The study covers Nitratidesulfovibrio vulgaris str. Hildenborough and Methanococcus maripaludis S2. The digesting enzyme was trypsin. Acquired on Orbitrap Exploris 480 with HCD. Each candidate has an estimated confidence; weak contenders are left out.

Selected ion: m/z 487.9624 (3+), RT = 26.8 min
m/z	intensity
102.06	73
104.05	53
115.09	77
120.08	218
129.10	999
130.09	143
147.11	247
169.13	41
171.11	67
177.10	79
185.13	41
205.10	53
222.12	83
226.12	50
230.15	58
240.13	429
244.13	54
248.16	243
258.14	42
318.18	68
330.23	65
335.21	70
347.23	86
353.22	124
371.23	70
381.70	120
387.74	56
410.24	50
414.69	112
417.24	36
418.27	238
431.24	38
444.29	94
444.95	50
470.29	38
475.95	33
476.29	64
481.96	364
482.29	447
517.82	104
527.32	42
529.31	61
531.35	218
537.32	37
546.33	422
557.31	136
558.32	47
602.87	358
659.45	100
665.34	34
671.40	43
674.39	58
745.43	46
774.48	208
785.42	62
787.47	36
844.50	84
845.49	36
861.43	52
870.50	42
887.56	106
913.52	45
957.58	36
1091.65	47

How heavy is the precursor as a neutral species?
1460.865 Da, which is the difference m/z − 1.00728 multiplied by 3.

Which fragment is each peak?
[(102.06, "a1"), (120.08, "imm F"), (129.10, "y1-H2O"), (130.09, "y1-NH3"), (147.11, "y1"), (171.11, "int IG"), (177.10, "int GF-CO"), (185.13, "int LA"), (205.10, "int GF"), (230.15, "a2"), (240.13, "b2-H2O"), (244.13, "int DK"), (248.16, "y2"), (258.14, "b2"), (318.18, "int IGF"), (330.23, "y6 2+"), (347.23, "y3"), (353.22, "b3-H2O"), (371.23, "b3"), (387.74, "y7 2+"), (410.24, "b4-H2O"), (418.27, "y4"), (444.29, "y8 2+"), (444.95, "y12 3+"), (481.96, "p-H2O 3+"), (482.29, "p-H2O 3+ M+1"), (517.82, "y9 2+"), (531.35, "y5"), (537.32, "y10-H2O 2+"), (546.33, "y10 2+"), (557.31, "b5-H2O"), (602.87, "y11 2+"), (659.45, "y6"), (774.48, "y7"), (785.42, "b7-H2O"), (887.56, "y8"), (913.52, "b8-H2O"), (1091.65, "y10")]

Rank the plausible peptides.
EKIGFLDKLAVTK
Conf.: almost certain, 99%